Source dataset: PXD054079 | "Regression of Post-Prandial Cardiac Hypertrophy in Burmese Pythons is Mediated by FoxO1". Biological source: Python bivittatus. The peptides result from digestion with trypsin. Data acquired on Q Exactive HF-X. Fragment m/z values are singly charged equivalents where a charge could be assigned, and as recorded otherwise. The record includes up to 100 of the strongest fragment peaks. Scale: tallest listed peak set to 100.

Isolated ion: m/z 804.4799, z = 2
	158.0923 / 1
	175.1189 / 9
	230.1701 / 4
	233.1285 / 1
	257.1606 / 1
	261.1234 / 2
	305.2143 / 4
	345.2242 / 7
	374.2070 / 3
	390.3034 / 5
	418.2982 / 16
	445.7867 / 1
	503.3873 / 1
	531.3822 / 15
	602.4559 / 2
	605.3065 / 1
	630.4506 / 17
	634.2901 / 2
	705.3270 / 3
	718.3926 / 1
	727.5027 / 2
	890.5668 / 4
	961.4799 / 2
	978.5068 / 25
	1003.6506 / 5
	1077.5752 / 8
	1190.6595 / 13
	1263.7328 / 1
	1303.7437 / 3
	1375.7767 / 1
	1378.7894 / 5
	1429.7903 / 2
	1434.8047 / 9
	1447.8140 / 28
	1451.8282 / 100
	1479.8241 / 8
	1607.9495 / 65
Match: [+304.2071]-LLVPYLMEAVR
ID confidence: 0.99
Modified residues: a TMTpro tag on the N-terminus; Elemental formula: C69[13C]7H127N15[15N]2O18S; Precursor error: +0.7 ppm; Cleavages seen: 8 of 10; Species: Python bivittatus; Neutral mass: 1606.945 Da
Peaks accounted for:
* 1607.9495 = p+
* 978.5068 = y8+
* 630.4506 = b3+
* 418.2982 = b1+
* 531.3822 = b2+
* 1190.6595 = y10+
* 175.1189 = y1+
* 1077.5752 = y9+
* 345.2242 = y3+
* 1003.6506 = b6+
* 390.3034 = a1+
* 890.5668 = b5+
* 305.2143 = intact tag
* 374.2070 = int(PYL)
* 705.3270 = int(PYLMEA)
* 602.4559 = a3+
* 961.4799 = y8-NH3+
* 634.2901 = int(PYLME)
* 727.5027 = b4+
* 257.1606 = y2-NH3+
* 503.3873 = a2+
* 158.0923 = y1-NH3+
* 718.3926 = y6+
* 605.3065 = y5+
* 1263.7328 = b8+